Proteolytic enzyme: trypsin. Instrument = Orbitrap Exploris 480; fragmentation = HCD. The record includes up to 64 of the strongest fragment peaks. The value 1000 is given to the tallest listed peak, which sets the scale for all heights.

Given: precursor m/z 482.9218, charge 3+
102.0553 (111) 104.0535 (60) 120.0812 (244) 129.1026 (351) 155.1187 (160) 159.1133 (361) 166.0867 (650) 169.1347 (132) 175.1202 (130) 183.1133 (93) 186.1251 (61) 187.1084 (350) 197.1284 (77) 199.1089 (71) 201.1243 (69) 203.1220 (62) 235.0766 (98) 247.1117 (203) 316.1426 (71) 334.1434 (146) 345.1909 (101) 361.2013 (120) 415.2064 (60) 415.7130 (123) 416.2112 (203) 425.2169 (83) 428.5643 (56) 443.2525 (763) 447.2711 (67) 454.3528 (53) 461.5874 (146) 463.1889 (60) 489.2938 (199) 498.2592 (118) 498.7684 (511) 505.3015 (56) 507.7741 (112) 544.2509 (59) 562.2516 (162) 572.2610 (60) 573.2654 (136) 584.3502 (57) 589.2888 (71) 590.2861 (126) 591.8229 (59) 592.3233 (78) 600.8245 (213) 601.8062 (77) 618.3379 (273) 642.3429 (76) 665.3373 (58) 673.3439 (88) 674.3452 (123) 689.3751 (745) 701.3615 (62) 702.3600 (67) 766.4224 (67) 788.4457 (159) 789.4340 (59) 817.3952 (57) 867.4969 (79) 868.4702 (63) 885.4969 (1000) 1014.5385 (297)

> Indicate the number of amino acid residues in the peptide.
A total of 12 residues.

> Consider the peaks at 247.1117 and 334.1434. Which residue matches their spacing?
The gap is 87.0317, which matches serine (S), residue mass 87.0320.

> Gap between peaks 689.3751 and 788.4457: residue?
Peak-to-peak difference 99.0706; matches valine (V), residue mass 99.0684.

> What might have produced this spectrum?
VM[+15.9949]SVEPVAEKWR
Conf.: 99%
Other contenders: n/a

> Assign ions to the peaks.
{"y7": 885.4969, "y7^2": 443.2525, "y5": 689.3751, "y8-H2O^2": 498.7684, "internal-SV-CO": 159.1133, "internal-SV": 187.1084, "y8": 1014.5385, "y4": 618.3379, "y10^2": 600.8245, "b2": 247.1117, "y3": 489.2938, "b5": 562.2516, "y6": 788.4457, "b3": 334.1434, "parent-CH4SO^3": 461.5874, "internal-PV-CO": 169.1347, "y1": 175.1202, "y11^2": 674.3452, "y2": 361.2013, "b5-CH4SO": 498.2592, "y8^2": 507.7741, "imm. E": 102.0553, "y5^2": 345.1909, "internal-M[+15.9949]S": 235.0766, "b2-CH4SO": 183.1133, "y10-H2O^2+i": 592.3233, "internal-PV": 197.1284, "y11-CH4SO^2": 642.3429, "y7-NH3": 868.4702, "internal-M[+15.9949]SVE": 463.1889, "b4-H2O": 415.2064, "imm. M": 104.0535, "y10-H2O^2": 591.8229, "b5-H2O": 544.2509, "y11-H2O^2": 665.3373}

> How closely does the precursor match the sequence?
Calc. m/z 482.9185, error +6.8 ppm.

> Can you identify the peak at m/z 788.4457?
m/z 788.4457 is due to y6, that is, the last 6 residues (VAEKWR), charge 1+.

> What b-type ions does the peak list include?
b2, b3 and b5.

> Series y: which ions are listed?
y1, y2, y3, y4, y5, y6, y7, y8, y10 and y11.